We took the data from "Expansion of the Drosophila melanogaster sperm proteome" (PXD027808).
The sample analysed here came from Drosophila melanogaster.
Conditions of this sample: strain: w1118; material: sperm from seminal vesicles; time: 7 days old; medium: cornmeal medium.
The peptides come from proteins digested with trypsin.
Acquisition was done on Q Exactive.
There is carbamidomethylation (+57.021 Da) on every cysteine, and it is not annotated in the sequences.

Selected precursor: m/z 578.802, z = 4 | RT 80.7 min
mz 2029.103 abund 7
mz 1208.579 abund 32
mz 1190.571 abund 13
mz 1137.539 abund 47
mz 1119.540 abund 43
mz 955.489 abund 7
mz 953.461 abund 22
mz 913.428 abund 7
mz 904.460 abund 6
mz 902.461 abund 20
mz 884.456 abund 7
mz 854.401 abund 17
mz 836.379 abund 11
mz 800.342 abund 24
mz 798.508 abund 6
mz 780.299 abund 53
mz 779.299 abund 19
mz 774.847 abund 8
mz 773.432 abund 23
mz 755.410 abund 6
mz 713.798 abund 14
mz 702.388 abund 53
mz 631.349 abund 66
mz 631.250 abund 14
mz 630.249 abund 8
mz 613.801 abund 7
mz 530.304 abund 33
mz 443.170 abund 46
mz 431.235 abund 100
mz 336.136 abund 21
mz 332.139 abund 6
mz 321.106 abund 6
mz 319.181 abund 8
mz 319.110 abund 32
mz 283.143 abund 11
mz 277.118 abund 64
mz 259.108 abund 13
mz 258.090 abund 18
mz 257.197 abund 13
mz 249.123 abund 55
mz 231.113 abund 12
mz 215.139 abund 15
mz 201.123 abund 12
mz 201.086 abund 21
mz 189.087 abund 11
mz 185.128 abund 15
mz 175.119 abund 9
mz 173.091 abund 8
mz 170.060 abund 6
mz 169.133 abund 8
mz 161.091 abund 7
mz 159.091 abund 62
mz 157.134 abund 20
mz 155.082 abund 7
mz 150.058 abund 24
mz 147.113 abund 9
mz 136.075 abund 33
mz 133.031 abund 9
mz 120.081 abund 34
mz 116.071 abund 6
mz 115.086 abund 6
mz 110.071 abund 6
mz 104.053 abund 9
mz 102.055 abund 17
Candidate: TSAADHISAVTTAIAEAATVGQAR - 90%
Modifications: none | Formula: C96H162N30O36 | Calculated monoisotopic mass: 2311.1768 Da | Explained intensity: 38% | Bonds covered: 11 of 23 | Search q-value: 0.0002 | Order not fixed by the main ion series: T1-S2, A3-A9, T11-A13, I14-A15, G21-A23
Annotation: 431.235 y4, 631.349 y6, 702.388 y7, 1137.539 b12-H2O, 530.304 y5, 1208.579 b13-H2O, 773.432 y8, 953.461 b10, 902.461 y9, 854.401 b9, 102.055 E immonium, 836.379 b9-H2O, 189.087 b2, 175.119 y1, 955.489 y10-H2O, 161.091 a2, 613.801 b13(2+), 884.456 y9-H2O, 755.410 y8-H2O, 110.071 H immonium